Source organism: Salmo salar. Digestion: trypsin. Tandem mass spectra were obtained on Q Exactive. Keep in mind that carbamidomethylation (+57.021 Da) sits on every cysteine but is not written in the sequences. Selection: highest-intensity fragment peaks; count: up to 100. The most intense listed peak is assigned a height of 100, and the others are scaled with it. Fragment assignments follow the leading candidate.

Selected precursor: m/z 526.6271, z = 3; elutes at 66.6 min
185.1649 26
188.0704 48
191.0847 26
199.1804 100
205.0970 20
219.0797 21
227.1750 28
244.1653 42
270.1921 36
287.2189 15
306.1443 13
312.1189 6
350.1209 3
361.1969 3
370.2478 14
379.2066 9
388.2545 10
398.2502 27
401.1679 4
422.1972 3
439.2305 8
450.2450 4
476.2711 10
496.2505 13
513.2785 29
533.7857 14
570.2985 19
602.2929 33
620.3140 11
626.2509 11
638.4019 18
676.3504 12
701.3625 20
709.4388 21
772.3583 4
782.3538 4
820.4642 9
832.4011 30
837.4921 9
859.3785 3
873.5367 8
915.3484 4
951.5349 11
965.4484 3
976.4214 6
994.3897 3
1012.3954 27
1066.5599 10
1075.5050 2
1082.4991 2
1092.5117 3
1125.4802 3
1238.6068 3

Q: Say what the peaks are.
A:
388.2545,y3
638.4019,y5
709.4388,y6
837.4921,y7
951.5349,y8
476.2711,y8^2
1066.5599,y9
533.7857,y9^2
1238.6068,y11
676.3504,y12^2
227.1750,b2
820.4642,y7-NH3
199.1804,a2
379.2066,LHQ internal
401.1679,LGDN(deam) internal
450.2450,QALH internal

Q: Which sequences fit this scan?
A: LILGDN(deam)NQALHQLK (0.99)